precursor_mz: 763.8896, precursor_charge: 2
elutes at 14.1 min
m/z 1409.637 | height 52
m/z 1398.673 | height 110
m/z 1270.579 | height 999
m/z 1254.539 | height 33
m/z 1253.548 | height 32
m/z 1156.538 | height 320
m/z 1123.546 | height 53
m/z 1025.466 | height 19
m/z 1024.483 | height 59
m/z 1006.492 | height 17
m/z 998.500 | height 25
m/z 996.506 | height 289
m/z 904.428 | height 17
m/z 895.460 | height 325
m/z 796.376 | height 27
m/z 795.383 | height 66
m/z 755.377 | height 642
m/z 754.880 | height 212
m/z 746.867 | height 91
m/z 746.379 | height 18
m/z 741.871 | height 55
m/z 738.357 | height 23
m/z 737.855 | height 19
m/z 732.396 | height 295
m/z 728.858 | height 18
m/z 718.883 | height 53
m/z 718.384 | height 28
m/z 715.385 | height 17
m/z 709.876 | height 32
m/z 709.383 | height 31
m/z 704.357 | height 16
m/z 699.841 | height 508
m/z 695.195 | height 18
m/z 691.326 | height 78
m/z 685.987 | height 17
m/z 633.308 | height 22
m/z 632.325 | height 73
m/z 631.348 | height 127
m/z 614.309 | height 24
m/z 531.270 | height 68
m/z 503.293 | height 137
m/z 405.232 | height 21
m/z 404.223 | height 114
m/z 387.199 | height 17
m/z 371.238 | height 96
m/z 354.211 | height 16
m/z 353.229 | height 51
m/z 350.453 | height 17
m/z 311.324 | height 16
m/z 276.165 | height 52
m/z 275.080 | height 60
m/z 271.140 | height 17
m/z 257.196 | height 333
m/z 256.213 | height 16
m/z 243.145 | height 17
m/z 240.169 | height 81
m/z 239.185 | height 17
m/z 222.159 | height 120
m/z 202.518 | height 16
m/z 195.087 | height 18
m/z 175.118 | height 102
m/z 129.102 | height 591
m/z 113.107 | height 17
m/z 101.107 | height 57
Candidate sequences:
1) KKNC(+57.02)TYTQVQTR - very strong, 99%
Mods: carbamidomethylation on C4 | Elemental formula: C63H107N21O21S | Mass error: -1.6 ppm | Intensity explained: 77% | Bond coverage: 11 of 11 | Precursor neutral mass: 1525.765 Da
Interpreted peaks: a1 (101.11), y1 (175.12), b2-H2O (239.19), b2-NH3 (240.17), int. KN (243.15), b2 (257.20), int. NC(+57.02) (275.08), y2 (276.17), b3-H2O (353.23), b3-NH3 (354.21), b3 (371.24), y3-NH3 (387.20), y3 (404.22), y4 (503.29), b4 (531.27), b5-H2O (614.31), y5 (631.35), y11-NH3++ (691.33), y11++ (699.84), y6 (732.40), parent-H2O++ (754.88), parent-NH3++ (755.38), b6 (795.38), y7 (895.46), y8 (996.51), b8 (1024.48), b9 (1123.55), y9 (1156.54), y10-NH3 (1253.55), y10 (1270.58), y11 (1398.67)

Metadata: The sample material stems from Homo sapiens. The sample: extract: whole proteome; method: triplex SILAC (light/medium/heavy), basic reversed-phase fractionation, Q Exactive; silac mix: light lenalidomide 1 uM, medium lenalidomide 10 uM, heavy DMSO; fraction: 17. Proteins were digested with trypsin. Fragmentation was done with HCD.